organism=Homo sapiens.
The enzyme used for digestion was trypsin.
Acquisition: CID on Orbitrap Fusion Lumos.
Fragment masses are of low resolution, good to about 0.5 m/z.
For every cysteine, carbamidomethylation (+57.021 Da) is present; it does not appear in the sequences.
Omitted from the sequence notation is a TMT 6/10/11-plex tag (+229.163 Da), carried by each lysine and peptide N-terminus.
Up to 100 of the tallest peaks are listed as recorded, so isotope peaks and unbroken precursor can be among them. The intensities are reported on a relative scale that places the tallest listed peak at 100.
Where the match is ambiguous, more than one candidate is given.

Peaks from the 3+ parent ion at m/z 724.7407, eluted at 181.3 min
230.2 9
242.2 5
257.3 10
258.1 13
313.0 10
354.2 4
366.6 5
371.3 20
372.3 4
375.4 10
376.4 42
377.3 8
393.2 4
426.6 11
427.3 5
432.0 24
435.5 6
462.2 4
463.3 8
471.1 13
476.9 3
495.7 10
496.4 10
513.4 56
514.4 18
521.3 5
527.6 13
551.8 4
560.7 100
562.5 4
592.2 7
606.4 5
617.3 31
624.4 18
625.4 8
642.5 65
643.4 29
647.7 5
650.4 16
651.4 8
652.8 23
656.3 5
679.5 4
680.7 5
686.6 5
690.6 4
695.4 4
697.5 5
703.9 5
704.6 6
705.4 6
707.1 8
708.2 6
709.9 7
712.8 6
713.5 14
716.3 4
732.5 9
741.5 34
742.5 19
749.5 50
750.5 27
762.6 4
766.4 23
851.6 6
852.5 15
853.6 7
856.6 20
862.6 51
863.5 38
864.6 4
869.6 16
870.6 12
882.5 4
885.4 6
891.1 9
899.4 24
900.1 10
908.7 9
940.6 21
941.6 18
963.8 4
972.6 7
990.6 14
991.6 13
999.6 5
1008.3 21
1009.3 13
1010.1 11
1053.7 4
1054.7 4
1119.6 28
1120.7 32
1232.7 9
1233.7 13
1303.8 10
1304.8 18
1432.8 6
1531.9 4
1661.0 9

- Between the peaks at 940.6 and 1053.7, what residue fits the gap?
  Between the peaks lies a gap of 113.1, matching leucine or isoleucine (L/I), for which the residue mass is 113.1.

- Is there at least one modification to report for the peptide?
  None to report.

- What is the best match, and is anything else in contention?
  {"YQEVIQELAQVEHK": 0.99}

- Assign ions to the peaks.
  376.4 → y1
513.4 → y2
257.3 → y2++
642.5 → y3
741.5 → y4
371.3 → y4++
869.6 → y5
435.5 → y5++
940.6 → y6
471.1 → y6++
1053.7 → y7
527.6 → y7++
393.2 → b1
521.3 → b2
650.4 → b3
749.5 → b4
375.4 → b4++
862.6 → b5
990.6 → b6
1119.6 → b7
560.7 → b7++
1232.7 → b8
617.3 → b8++
1303.8 → b9
652.8 → b9++
766.4 → b11++
899.4 → b13++
496.4 → y2-NH3
624.4 → y3-H2O
851.6 → y5-H2O
852.5 → y5-NH3
732.5 → b4-NH3
972.6 → b6-H2O
377.3 → y1 13C
514.4 → y2 13C
643.4 → y3 13C
651.4 → b3 13C
742.5 → y4 13C
750.5 → b4 13C
853.6 → y5-NH3 13C

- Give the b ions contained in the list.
  b1, b2, b3, b4, b5, b6, b7, b8, b9, b11 and b13.